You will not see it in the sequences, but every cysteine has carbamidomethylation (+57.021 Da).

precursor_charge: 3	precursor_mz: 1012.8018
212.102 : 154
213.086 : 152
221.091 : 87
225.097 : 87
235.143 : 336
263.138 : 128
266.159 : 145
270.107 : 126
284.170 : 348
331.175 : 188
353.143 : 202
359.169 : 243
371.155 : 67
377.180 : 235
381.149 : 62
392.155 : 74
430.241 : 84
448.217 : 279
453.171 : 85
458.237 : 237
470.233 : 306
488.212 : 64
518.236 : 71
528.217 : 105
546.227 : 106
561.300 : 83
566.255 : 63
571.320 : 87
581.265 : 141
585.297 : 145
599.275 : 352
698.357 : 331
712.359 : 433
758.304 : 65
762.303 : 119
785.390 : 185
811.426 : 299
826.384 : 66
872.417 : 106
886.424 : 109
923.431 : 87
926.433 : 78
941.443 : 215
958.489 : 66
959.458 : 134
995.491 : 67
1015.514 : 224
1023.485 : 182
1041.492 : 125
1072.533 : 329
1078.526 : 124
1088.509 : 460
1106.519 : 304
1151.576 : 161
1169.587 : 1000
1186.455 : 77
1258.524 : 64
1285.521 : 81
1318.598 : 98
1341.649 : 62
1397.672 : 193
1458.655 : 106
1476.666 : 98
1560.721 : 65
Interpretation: YVNAIHSSSFPDGTYGGNPGGFVIEGEHK
How sure: 99%
Not ruled out: nothing close
Calculated mass: 3035.4050 Da
Explained intensity: 81%
Bonds covered: 21 of 28
From protein: UPF0173 metal-dependent hydrolase Fjoh_2786 (Fjoh_2786, A5FG55)
Protein's organism: Flavobacterium johnsoniae
Measured neutral mass: 3035.384 Da
Residues whose order the peaks leave open: Y1-V2, P11-D12, G13-T14, G16-N18, G26-E27, H28-K29
Ions assigned: 212.102 internal NP; 213.086 internal PD; 221.091 internal YG; 225.097 internal HS; 235.143 a2; 263.138 b2; 266.159 y2-H2O; 270.107 internal PDG; 284.170 y2; 359.169 b3-H2O; 371.155 internal PDGT; 377.180 b3; 392.155 internal YGGN; 448.217 b4; 453.171 internal EGEH; 458.237 internal PGGFV; 470.233 y4; 561.300 b5; 571.320 internal PGGFVI; 581.265 y5-H2O; 585.297 y11 2+; 599.275 y5; 698.357 b6; 712.359 y6; 785.390 b7; 811.426 y7; 872.417 b8; 941.443 b9-H2O; 958.489 y8; 959.458 b9; 1015.514 y9; 1072.533 y10; 1078.526 a10; 1088.509 b10-H2O; 1106.519 b10; 1151.576 y11-H2O; 1169.587 y11; 1318.598 b12; 1397.672 y14; 1458.655 b14-H2O; 1476.666 b14; 1560.721 y15

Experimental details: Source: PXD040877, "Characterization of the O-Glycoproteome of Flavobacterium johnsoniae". The sample comes from Flavobacterium johnsoniae UW101. Conditions of this sample: strain: UW101; material: soluble fraction; extract: SDS-PAGE gel bands, trypsin digest. The digestion used trypsin. These spectra were measured on Orbitrap Fusion Lumos.